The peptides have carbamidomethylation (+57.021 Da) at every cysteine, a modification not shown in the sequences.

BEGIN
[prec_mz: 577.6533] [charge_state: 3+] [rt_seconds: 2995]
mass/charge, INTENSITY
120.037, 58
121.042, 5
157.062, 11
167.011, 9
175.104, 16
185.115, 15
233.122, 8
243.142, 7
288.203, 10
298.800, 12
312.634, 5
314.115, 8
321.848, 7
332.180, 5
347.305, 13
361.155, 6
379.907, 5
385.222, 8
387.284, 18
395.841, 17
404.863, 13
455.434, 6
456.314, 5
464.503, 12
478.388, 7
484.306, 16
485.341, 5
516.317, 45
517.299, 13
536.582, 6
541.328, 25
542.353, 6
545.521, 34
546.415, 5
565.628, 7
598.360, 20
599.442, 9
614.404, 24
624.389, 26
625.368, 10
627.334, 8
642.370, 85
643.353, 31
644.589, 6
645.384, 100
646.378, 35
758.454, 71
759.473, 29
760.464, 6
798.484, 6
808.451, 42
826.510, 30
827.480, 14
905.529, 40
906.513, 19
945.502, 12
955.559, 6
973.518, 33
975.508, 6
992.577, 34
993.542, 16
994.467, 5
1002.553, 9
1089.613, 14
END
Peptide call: REVVGTPSFLEEVLR
Posterior probability: 90%
Runners-up: nothing close
Modified residues: none
Elemental formula: C77H127N21O24
Monoisotopic mass: 1729.9363 Da
Precursor error: +1.0 ppm
Measured neutral mass: 1729.938 Da
Order not shown by the fragments: R1-V3, V4-T6, P7-S8, L10-E11, E12-V13, L14-R15
Labelled peaks: 288.203 y2 | 385.222 b3 | 516.317 y4 | 627.334 y5-H2O | 642.370 b6 | 758.454 y6 | 808.451 b8-H2O | 905.529 y7 | 973.518 b9 | 975.508 y8-NH3 | 1089.613 y9

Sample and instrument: The sample: run type: standard. Fragmentation type: HCD. No biological sample was used; the peptides were synthesised.